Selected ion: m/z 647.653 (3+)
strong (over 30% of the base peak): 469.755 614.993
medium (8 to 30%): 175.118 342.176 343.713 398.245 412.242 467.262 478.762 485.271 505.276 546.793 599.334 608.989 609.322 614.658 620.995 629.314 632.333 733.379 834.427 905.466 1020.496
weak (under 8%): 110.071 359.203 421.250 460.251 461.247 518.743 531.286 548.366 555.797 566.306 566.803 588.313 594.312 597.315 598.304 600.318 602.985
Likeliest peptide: [iTRAQ8plex]-RVGS[Phospho]HDATTTATPSR 99%
Modifications: an iTRAQ 8-plex tag on the N-terminus and phosphorylation on S4
Explained intensity: 57%
Backbone bonds with an ion: 9 of 14
Observed mass: 1939.937 Da
Stretches of unproven order: R1-H5, P13-S14
Interpreted peaks:
614.993 parent-98^3+
469.755 b6-98^2+
905.466 y9
733.379 y7
834.427 y8
505.276 b7-98^2+
343.713 b4-98^2+
632.333 y6
412.242 b5-98^2+
1020.496 y10
342.176 y3-17
175.118 y1
531.286 y5
555.797 b8-98^2+
359.203 y3
518.743 b6^2+
110.071 imm H
460.251 y4

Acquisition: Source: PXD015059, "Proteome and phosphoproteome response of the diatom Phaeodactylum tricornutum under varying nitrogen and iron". The sample is from Phaeodactylum tricornutum. Sample details: material: cells; fraction: fraction 2. Instrument: LTQ Orbitrap Velos.